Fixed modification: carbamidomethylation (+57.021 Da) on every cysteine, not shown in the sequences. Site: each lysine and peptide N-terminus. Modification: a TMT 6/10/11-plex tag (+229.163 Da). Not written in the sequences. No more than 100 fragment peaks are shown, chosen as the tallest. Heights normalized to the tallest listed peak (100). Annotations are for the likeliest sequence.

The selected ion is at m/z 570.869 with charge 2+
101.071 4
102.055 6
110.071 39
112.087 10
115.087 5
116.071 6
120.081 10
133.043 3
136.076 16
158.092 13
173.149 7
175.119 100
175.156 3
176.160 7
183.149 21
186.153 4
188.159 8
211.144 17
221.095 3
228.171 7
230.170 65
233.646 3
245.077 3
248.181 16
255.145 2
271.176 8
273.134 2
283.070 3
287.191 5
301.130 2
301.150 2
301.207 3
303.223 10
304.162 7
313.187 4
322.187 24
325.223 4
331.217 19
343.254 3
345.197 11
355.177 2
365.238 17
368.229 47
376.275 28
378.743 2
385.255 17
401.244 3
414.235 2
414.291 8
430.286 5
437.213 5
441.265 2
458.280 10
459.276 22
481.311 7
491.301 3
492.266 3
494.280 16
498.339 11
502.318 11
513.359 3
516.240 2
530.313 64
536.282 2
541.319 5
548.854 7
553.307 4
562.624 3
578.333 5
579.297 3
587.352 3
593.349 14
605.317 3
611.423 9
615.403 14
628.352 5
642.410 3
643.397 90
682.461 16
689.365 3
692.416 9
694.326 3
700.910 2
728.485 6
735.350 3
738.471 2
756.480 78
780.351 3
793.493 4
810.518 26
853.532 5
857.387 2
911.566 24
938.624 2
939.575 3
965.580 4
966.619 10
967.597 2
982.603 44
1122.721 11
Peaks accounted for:
* 175.119 = y1
* 643.397 = b4
* 756.480 = b5
* 230.170 = cleaved tag
* 530.313 = b3
* 368.229 = y3-NH3
* 810.518 = y7
* 459.276 = b2
* 183.149 = int(LP-CO)
* 331.217 = b1
* 385.255 = y3
* 211.144 = int(LP)
* 682.461 = y6
* 615.403 = a4
* 158.092 = y1-NH3
* 498.339 = y4
* 502.318 = a3
* 112.087 = imm R-NH3
* 303.223 = a1
* 966.619 = b7
* 611.423 = y5
* 271.176 = y2-NH3
* 481.311 = y4-NH3
* 728.485 = a5
* 853.532 = b6
* 793.493 = y7-NH3
* 313.187 = int(QAI)
* 101.071 = imm Q
* 938.624 = a7
* 738.471 = b5-H2O
* 441.265 = b2-H2O
First choice: TQAILPLR (confidence 0.99)
Mods: only the fixed ones; Molecular formula: C49[13C]4H94N13[15N]O13; Monoisotopic mass: 1139.7229 Da; Share of listed intensity explained: 59%; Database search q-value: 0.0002; Measured neutral mass: 1139.723 Da; Residues whose order the peaks leave open: none

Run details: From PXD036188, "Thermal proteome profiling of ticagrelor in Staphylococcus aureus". Sample: Staphylococcus aureus. Experimental condition: tmt mix: ticagrelor doses and temperatures (2D thermal proteome profiling). The proteins had been digested by trypsin. Data were collected on Q Exactive.